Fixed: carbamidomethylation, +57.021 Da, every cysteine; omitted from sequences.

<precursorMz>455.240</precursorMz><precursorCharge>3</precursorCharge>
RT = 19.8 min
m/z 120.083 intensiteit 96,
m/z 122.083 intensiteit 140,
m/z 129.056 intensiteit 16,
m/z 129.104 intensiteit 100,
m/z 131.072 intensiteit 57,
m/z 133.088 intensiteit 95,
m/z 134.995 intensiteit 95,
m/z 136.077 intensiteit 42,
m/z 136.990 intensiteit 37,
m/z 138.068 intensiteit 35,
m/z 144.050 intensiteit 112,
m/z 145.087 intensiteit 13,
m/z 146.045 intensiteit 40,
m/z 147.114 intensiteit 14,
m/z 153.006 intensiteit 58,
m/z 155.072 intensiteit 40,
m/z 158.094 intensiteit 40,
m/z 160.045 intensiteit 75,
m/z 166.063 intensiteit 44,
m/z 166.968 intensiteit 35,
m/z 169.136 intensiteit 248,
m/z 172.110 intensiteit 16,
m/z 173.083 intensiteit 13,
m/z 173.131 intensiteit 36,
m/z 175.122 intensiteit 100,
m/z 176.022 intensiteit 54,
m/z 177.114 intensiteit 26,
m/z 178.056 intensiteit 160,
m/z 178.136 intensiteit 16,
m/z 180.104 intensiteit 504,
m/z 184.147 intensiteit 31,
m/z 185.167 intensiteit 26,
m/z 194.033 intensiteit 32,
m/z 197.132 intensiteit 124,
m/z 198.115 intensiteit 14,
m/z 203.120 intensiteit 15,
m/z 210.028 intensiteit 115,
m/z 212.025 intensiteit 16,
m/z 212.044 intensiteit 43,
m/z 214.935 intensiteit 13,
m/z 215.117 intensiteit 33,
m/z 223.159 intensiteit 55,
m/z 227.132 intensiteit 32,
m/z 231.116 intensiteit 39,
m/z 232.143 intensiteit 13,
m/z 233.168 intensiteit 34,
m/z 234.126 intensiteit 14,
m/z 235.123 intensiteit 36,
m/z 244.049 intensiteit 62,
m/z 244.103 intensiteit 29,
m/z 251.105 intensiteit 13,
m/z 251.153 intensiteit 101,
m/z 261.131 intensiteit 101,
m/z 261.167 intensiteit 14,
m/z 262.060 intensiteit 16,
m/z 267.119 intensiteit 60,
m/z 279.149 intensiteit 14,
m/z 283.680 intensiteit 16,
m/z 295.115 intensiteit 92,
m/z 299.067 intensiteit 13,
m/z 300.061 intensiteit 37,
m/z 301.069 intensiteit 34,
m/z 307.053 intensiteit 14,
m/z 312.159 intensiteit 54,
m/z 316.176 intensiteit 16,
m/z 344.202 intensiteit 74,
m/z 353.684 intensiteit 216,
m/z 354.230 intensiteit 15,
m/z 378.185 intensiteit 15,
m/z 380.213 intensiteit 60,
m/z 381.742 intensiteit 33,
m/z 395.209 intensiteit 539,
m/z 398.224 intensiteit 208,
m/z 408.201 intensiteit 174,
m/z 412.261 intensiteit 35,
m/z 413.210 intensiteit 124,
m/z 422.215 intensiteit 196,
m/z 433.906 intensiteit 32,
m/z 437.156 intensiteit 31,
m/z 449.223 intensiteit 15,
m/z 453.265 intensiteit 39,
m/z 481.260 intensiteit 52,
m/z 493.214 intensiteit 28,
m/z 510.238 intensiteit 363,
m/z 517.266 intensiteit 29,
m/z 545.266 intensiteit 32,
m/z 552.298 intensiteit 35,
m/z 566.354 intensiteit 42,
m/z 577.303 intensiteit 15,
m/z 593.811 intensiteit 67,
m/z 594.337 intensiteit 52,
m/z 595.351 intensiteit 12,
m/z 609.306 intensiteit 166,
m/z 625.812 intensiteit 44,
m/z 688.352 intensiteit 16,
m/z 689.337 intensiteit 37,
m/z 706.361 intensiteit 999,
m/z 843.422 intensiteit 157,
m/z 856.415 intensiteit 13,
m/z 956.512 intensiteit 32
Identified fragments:
* 120.083 = imm F
* 136.077 = imm Y
* 158.094 = y1-17
* 175.122 = y1
* 197.132 = b2-64
* 215.117 = y2-17
* 223.159 = int LH-28
* 232.143 = y2
* 235.123 = int HP
* 251.153 = int LH
* 261.131 = b2
* 267.119 = int M[Oxidation]F-28
* 295.115 = int M[Oxidation]F
* 312.159 = int PVD
* 344.202 = b3-64
* 353.684 = y6^2
* 378.185 = y3-17
* 395.209 = y3
* 398.224 = int FLH
* 408.201 = b3
* 413.210 = y7-18^2
* 422.215 = y7^2
* 433.906 = parent-64^3
* 449.223 = int HPVD
* 493.214 = y4-17
* 510.238 = y4
* 552.298 = y9^2
* 593.811 = y10-64^2
* 609.306 = y5
* 625.812 = y10^2
* 688.352 = y6-18
* 689.337 = y6-17
* 706.361 = y6
* 843.422 = y7
* 956.512 = y8
Match: LM[Oxidation]FLHPVDYGR
Chance of being right: 90%
PTMs: oxidation on M2 | Theoretical neutral mass: 1362.6754 Da | Share of listed intensity explained: 58% | Source protein: Nonsense-mediated mRNA decay factor SMG5 (Smg5, Q6ZPY2) | Species: Mus musculus | Observed mass: 1362.698 Da

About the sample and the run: Biological source: Mus musculus. The sample: material: testis lysate; treatment: immunoprecipitation with anti-SMG7. Protease for the digest: trypsin. Acquisition: HCD on LTQ Orbitrap Elite.